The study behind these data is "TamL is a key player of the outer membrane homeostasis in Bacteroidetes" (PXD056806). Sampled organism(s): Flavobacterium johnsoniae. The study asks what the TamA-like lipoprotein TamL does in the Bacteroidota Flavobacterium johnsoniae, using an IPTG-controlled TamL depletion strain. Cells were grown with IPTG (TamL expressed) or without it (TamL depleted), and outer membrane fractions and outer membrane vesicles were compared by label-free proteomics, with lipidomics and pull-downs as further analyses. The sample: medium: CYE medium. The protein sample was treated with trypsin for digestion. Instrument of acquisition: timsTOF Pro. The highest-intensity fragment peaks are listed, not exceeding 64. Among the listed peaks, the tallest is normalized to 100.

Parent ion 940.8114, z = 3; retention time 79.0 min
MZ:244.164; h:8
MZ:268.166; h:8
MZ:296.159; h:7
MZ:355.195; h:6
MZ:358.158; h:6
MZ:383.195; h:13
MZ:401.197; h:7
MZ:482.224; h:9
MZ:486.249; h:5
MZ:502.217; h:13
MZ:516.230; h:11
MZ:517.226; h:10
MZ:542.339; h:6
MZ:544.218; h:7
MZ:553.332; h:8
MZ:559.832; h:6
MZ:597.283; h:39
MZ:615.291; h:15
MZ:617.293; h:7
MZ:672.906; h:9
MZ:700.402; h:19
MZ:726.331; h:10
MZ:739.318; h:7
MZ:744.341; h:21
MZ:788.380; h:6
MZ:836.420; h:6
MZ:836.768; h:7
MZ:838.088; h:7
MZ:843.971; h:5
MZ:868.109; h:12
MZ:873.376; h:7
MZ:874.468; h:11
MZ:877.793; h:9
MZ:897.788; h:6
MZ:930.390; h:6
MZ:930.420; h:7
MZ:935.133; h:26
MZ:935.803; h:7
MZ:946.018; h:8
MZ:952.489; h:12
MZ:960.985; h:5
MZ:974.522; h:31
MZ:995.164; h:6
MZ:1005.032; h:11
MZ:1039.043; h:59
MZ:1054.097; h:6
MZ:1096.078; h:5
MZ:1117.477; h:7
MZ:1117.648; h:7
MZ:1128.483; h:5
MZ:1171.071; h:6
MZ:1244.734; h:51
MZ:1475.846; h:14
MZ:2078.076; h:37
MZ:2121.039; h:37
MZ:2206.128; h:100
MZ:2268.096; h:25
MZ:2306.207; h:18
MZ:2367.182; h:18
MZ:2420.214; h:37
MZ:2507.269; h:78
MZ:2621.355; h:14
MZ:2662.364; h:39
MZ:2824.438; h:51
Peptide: EALSDVEEGADMVMVKPGIAYLDIVR (90%)
Calculated mass: 2819.4085 Da | Cleavages seen: 8 of 25 | Protein's organism: Flavobacterium johnsoniae | Precursor neutral mass: 2819.412 Da
Peaks accounted for:
mz,ion
2206.128,y(20)
2507.269,y(23)
1039.043,y(19)^2
1244.734,y(11)
597.283,b(6)-H2O
2420.214,y(22)
974.522,y(18)^2
935.133,p-NH3^3
744.341,b(7)
615.291,b(6)
383.195,b(4)-H2O
516.230,b(5)
726.331,b(7)-H2O
268.166,internal PGI
946.018,y(17)^2
401.197,b(4)
930.420,b(9)
296.159,b(3)-H2O
873.376,b(8)
836.420,y(23)^3
358.158,internal VEE
843.971,y(15)-H2O^2